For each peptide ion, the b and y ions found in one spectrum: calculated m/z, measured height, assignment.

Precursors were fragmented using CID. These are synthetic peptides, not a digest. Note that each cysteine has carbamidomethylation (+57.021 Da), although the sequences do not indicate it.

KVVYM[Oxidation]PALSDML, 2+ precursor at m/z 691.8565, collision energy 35
228.171 1 b2
263.142 8 y2
327.239 7 b3
378.169 3 y3
403.217 2 b7(2+)
459.760 7 b8(2+)
465.201 16 y4
490.302 14 b4
503.276 4 b9(2+)
560.789 74 b10(2+)
578.285 15 y5
626.309 100 b11(2+)
637.338 53 b5
649.323 5 y6
734.391 1 b6
746.375 55 y7
805.428 19 b7
893.411 11 y8
918.512 50 b8
1005.544 14 b9
1056.474 13 y9
1120.571 39 b10
1155.542 5 y10
1251.611 7 b11
1254.611 3 y11

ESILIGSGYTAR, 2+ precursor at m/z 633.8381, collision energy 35
217.082 1 b2
246.156 1 y2
327.664 1 y6(2+)
330.166 6 b3
347.204 4 y3
356.175 1 y7(2+)
412.717 1 y8(2+)
443.250 14 b4
469.259 2 y9(2+)
510.267 10 y4
525.801 4 y10(2+)
556.334 21 b5
567.289 13 y5
569.317 1 y11(2+)
613.356 4 b6
654.321 14 y6
700.388 4 b7
711.342 100 y7
757.409 2 b8
824.426 30 y8
920.472 2 b9
937.510 11 y9
1021.520 1 b10
1050.594 1 y10
1092.557 1 b11
1137.626 1 y11

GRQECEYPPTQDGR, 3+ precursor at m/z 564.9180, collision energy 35
174.087 1 y3(2+)
175.119 1 y1
214.130 1 b2
232.140 2 y2
236.119 1 b4(2+)
238.117 1 y4(2+)
288.640 1 y5(2+)
316.134 1 b5(2+)
337.167 1 y6(2+)
342.188 1 b3
347.167 1 y3
380.656 1 b6(2+)
385.693 100 y7(2+)
462.187 34 b7(2+)
467.225 6 y8(2+)
471.231 2 b4
475.226 1 y4
510.714 19 b8(2+)
531.746 1 y9(2+)
559.240 5 b9(2+)
576.274 1 y5
609.764 2 b10(2+)
611.761 1 y10(2+)
631.262 1 b5
673.326 14 y6
676.283 1 y11(2+)
731.307 2 b12(2+)
740.312 1 y12(2+)
759.818 1 b13(2+)
760.304 4 b6
770.379 32 y7
818.363 1 y13(2+)
923.368 38 b7
933.442 2 y8
1020.420 1 b8
1062.485 1 y9

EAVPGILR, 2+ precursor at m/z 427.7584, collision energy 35
175.119 1 y1
201.087 5 b2
278.184 100 y5(2+)
288.203 24 y2
300.155 10 b3
327.719 4 y6(2+)
397.208 1 b4
401.287 1 y3
454.230 1 b5
458.309 5 y4
555.361 62 y5
567.314 1 b6
654.430 2 y6
680.398 1 b7
725.467 1 y7

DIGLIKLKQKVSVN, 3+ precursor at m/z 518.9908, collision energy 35
229.118 7 b2
232.129 1 y2
286.140 3 b3
319.161 1 y3
337.695 1 y6(2+)
377.247 1 b7(2+)
399.224 2 b4
401.743 1 y7(2+)
418.230 1 y4
458.285 1 y8(2+)
505.324 2 b9(2+)
522.332 1 y9(2+)
546.325 1 y5
569.371 1 b10(2+)
578.874 10 y10(2+)
618.906 1 b11(2+)
635.416 7 y11(2+)
640.403 1 b6
663.927 100 y12(2+)
674.383 2 y6
711.956 15 b13(2+)
753.487 1 b7
802.478 1 y7
881.582 1 b8
915.562 1 y8
1009.640 1 b9
1043.657 1 y9

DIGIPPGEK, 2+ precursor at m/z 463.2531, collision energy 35
147.113 1 y1
215.618 1 y4(2+)
229.118 15 b2
264.145 1 y5(2+)
276.155 1 y2
286.140 10 b3
320.687 1 y6(2+)
333.177 1 y3
349.198 1 y7(2+)
399.224 67 b4
405.740 1 y8(2+)
430.230 1 y4
496.277 1 b5
527.282 100 y5
593.329 1 b6
640.366 2 y6
650.351 1 b7
697.388 55 y7
779.393 1 b8
810.472 1 y8

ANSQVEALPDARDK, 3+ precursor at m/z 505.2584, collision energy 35
147.113 1 y1
186.087 10 b2
245.143 2 y4(2+)
262.140 1 y2
273.119 4 b3
302.656 1 y5(2+)
351.182 12 y6(2+)
401.178 1 b4
407.725 3 y7(2+)
418.241 1 y3
489.278 4 y4
507.764 2 y9(2+)
557.299 47 y10(2+)
604.305 1 y5
621.328 20 y11(2+)
626.818 1 b12(2+)
629.289 1 b6
664.844 100 y12(2+)
684.331 2 b13(2+)
700.326 2 b7
701.358 8 y6
721.865 8 y13(2+)
813.410 1 b8
814.442 1 y7
885.479 1 y8
910.463 1 b9
1014.521 1 y9
1025.490 1 b10
1096.527 1 b11

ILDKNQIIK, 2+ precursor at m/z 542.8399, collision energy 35
227.175 15 b2
260.197 14 y2
308.195 1 y5(2+)
342.202 9 b3
356.703 4 b6(2+)
372.242 14 y6(2+)
373.281 5 y3
413.245 4 b7(2+)
429.756 42 y7(2+)
470.297 4 b4
486.298 96 y8(2+)
501.340 6 y4
584.340 4 b5
615.382 34 y5
712.399 18 b6
743.477 27 y6
825.483 29 b7
858.504 100 y7
938.567 28 b8
971.588 7 y8

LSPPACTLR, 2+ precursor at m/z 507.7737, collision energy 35
175.119 1 y1
201.123 1 b2
275.144 1 y4(2+)
288.203 1 y2
298.176 1 b3
359.189 1 y6(2+)
389.251 1 y3
395.229 1 b4
407.716 100 y7(2+)
451.232 1 y8(2+)
466.266 1 b5
549.281 1 y4
620.318 1 y5
626.297 1 b6
717.371 2 y6
727.344 1 b7
814.424 4 y7
840.428 1 b8
901.456 1 y8

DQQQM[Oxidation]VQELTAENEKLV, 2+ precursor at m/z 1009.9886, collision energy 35
359.265 8 y3
372.151 7 b3
452.243 1 y8(2+)
488.308 7 y4
500.210 9 b4
573.306 2 y10(2+)
602.351 33 y5
637.335 2 y11(2+)
647.245 18 b5
731.393 51 y6
746.314 34 b6
760.387 7 y13(2+)
802.430 61 y7
824.417 20 y14(2+)
874.372 46 b7
888.446 39 y15(2+)
894.907 19 b15(2+)
903.478 91 y8
951.449 100 b16(2+)
952.475 17 y16(2+)
1016.562 12 y9
1116.499 57 b9
1145.605 39 y10
1217.547 46 b10
1273.663 47 y11
1288.584 31 b11
1372.732 20 y12
1417.626 31 b12
1519.767 16 y13
1531.669 8 b13
1647.826 11 y14
1660.712 14 b14
1775.884 2 y15
1788.807 1 b15

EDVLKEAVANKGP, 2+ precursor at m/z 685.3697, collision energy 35
245.077 13 b2
293.171 1 y6(2+)
301.187 15 y3
344.145 27 b3
393.206 1 b7(2+)
393.211 1 y8(2+)
415.230 15 y4
457.229 24 b4
457.259 24 y9(2+)
478.258 1 b9(2+)
486.267 40 y5
513.801 12 y10(2+)
535.280 1 b10(2+)
563.335 76 y11(2+)
585.324 31 b5
585.336 31 y6
599.327 7 b11(2+)
620.848 19 y12(2+)
627.838 100 b12(2+)
656.373 32 y7
714.367 16 b6
785.404 78 b7
785.415 78 y8
884.472 56 b8
913.510 40 y9
955.509 34 b9
1026.594 14 y10
1069.552 30 b10
1125.663 1 y11
1197.647 48 b11
1240.690 1 y12
1254.669 5 b12

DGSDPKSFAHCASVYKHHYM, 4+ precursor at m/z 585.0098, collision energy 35
173.056 2 b2
239.116 1 y5(3+)
260.088 3 b3
293.471 1 y6(3+)
294.123 2 y4(2+)
313.122 8 y2
326.494 1 y7(3+)
344.151 1 b7(2+)
348.158 1 b10(3+)
355.504 1 y8(3+)
358.171 2 y5(2+)
375.115 11 b4
379.183 1 y9(3+)
401.501 1 b11(3+)
425.180 1 b12(3+)
432.527 3 y10(3+)
439.703 3 y6(2+)
450.181 7 y3
453.204 6 b9(2+)
454.191 6 b13(3+)
472.167 5 b5
478.213 15 y11(3+)
487.214 3 b14(3+)
489.237 3 y7(2+)
501.892 9 y12(3+)
521.733 6 b10(2+)
550.915 6 y13(3+)
568.271 9 y9(2+)
579.926 1 y14(3+)
587.240 1 y4
600.262 4 b6
601.748 6 b11(2+)
622.624 5 y15(3+)
637.267 10 b12(2+)
654.975 100 y16(3+)
675.639 32 b18(3+)
680.783 5 b13(2+)
687.294 7 b7
693.317 9 y17(3+)
715.334 6 y5
716.816 14 y11(2+)
722.328 13 y18(3+)
729.994 33 b19(3+)
730.317 33 b14(2+)
752.335 8 y12(2+)
811.849 6 b15(2+)
825.869 8 y13(2+)
834.363 1 b8
869.385 15 y14(2+)
878.398 3 y6
905.400 7 b9
933.432 2 y15(2+)
944.426 1 b17(2+)
977.466 1 y7
1012.955 1 b18(2+)
1039.472 1 y17(2+)
1042.459 1 b10
1064.498 1 y8
1135.535 1 y9
1295.566 1 y10